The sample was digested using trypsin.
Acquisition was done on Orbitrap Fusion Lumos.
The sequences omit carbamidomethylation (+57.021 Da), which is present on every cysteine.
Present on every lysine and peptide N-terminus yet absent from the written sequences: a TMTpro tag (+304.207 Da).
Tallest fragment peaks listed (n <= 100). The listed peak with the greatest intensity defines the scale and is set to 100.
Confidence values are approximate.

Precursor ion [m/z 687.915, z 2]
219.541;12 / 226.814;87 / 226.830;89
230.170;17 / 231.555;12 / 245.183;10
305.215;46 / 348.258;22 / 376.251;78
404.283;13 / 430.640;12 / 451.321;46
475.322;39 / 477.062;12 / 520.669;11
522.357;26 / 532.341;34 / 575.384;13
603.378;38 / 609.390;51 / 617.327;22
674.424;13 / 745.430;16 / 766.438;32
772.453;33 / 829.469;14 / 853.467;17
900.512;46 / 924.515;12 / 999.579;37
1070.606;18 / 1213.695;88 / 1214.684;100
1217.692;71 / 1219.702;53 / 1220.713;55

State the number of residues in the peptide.
Residues: 8.

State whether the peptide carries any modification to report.
None to report.

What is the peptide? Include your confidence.
AVGAYSAK
Certainty: 99%
Other contenders: none found

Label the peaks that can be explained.
whole tag 305.22, a1 348.26, b1 376.25, y1 451.32, b2 475.32, y2 522.36, b3 532.34, a4 575.38, b4 603.38, y3 609.39, b5 766.44, y4 772.45, b6 853.47, y6 900.51, b7 924.52, y7 999.58

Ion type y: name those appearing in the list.
y1, y2, y3, y4, y6 and y7.

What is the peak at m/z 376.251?
What appears at m/z 376.251 is b1, namely the first residue (A), charge 1+.